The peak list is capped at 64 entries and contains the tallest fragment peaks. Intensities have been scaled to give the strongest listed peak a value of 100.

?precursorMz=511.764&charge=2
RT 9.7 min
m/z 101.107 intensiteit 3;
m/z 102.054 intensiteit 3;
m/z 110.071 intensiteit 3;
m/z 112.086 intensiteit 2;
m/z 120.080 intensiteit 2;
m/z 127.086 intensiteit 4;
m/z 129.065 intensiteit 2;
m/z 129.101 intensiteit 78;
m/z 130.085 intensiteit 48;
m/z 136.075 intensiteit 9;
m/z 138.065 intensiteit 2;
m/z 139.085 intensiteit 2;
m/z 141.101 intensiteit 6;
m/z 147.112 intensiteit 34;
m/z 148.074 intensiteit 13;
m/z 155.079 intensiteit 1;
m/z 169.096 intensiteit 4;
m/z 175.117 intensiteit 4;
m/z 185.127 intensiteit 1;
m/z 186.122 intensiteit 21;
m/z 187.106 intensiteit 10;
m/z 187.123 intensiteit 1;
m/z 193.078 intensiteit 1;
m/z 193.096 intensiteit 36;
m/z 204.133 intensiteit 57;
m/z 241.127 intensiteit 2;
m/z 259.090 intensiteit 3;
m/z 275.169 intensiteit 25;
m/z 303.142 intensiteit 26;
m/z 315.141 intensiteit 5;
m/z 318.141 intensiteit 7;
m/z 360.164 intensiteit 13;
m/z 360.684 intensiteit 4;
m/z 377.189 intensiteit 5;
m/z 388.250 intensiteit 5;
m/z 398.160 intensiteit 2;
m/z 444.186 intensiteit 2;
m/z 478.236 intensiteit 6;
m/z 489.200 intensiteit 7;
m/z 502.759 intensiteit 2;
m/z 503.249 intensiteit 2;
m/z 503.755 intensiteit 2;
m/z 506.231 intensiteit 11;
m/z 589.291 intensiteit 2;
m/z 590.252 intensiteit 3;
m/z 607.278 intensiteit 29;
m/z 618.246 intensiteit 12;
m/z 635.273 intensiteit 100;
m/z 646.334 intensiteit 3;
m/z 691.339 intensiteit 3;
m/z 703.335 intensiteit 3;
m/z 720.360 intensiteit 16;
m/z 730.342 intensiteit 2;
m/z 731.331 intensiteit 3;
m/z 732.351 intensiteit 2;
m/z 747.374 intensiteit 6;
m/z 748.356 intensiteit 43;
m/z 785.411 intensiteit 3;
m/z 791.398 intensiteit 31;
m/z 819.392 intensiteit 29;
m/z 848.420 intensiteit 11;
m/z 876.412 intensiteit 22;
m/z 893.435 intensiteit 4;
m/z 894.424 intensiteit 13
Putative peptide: (+57.02)-YREEIAGK - 0.75
Precursor neutral mass: 1021.513 Da
Explained peaks:
m/z 101.107 intensiteit 3 [imm(K)];
m/z 102.054 intensiteit 3 [imm(E)];
m/z 110.071 intensiteit 3 [unknown];
m/z 112.086 intensiteit 2 [imm(R-17)];
m/z 120.080 intensiteit 2 [unknown];
m/z 127.086 intensiteit 4 [unknown];
m/z 129.065 intensiteit 2 [int AG];
m/z 129.101 intensiteit 78 [y_1-18];
m/z 130.085 intensiteit 48 [y_1-17];
m/z 136.075 intensiteit 9 [imm(Y)];
m/z 138.065 intensiteit 2 [unknown];
m/z 139.085 intensiteit 2 [unknown];
m/z 141.101 intensiteit 6 [unknown];
m/z 147.112 intensiteit 34 [y_1];
m/z 148.074 intensiteit 13 [unknown];
m/z 155.079 intensiteit 1 [unknown];
m/z 169.096 intensiteit 4 [unknown];
m/z 175.117 intensiteit 4 [unknown];
m/z 185.127 intensiteit 1 [int IA];
m/z 186.122 intensiteit 21 [y_2-18];
m/z 187.106 intensiteit 10 [y_2-17];
m/z 187.123 intensiteit 1 [y_2-18 13C];
m/z 193.078 intensiteit 1 [unknown];
m/z 193.096 intensiteit 36 [a_1];
m/z 204.133 intensiteit 57 [y_2];
m/z 241.127 intensiteit 2 [unknown];
m/z 259.090 intensiteit 3 [int EE];
m/z 275.169 intensiteit 25 [y_3];
m/z 303.142 intensiteit 26 [unknown];
m/z 315.141 intensiteit 5 [unknown];
m/z 318.141 intensiteit 7 [b_4(2+)];
m/z 360.164 intensiteit 13 [b_2-17];
m/z 360.684 intensiteit 4 [unknown];
m/z 377.189 intensiteit 5 [b_2];
m/z 388.250 intensiteit 5 [y_4];
m/z 398.160 intensiteit 2 [unknown];
m/z 444.186 intensiteit 2 [unknown];
m/z 478.236 intensiteit 6 [a_3];
m/z 489.200 intensiteit 7 [b_3-17];
m/z 502.759 intensiteit 2 [p-18(2+)];
m/z 503.249 intensiteit 2 [p-17(2+)];
m/z 503.755 intensiteit 2 [p-17(2+) 13C];
m/z 506.231 intensiteit 11 [b_3];
m/z 589.291 intensiteit 2 [unknown];
m/z 590.252 intensiteit 3 [unknown];
m/z 607.278 intensiteit 29 [a_4];
m/z 618.246 intensiteit 12 [b_4-17];
m/z 635.273 intensiteit 100 [b_4];
m/z 646.334 intensiteit 3 [y_6];
m/z 691.339 intensiteit 3 [unknown];
m/z 703.335 intensiteit 3 [unknown];
m/z 720.360 intensiteit 16 [a_5];
m/z 730.342 intensiteit 2 [b_5-18];
m/z 731.331 intensiteit 3 [b_5-17];
m/z 732.351 intensiteit 2 [unknown];
m/z 747.374 intensiteit 6 [unknown];
m/z 748.356 intensiteit 43 [b_5];
m/z 785.411 intensiteit 3 [y_7-17];
m/z 791.398 intensiteit 31 [a_6];
m/z 819.392 intensiteit 29 [b_6];
m/z 848.420 intensiteit 11 [a_7];
m/z 876.412 intensiteit 22 [b_7];
m/z 893.435 intensiteit 4 [unknown];
m/z 894.424 intensiteit 13 [unknown]

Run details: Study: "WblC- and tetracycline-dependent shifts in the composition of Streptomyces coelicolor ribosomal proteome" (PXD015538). The sample originates from Streptomyces coelicolor A3(2). YEME cultures treated with 0.25 µg/ml tetracycline for 2 h; 70S ribosomes purified by sucrose gradient, urea denatured, reduced, alkylated, trypsin digested, C18 cleaned; nanoLC C18 100 min gradient, Q Exactive HCD, label-free quantification in MaxQuant. Recorded for this sample: strain: A3(2); material: 70S ribosome fraction; genotype: wblC deletion mutant; treatment: tetracycline; dose: 0.25 µg/ml; time: 2 h. Digestion: trypsin. Spectra from Q Exactive, fragmentation method HCD.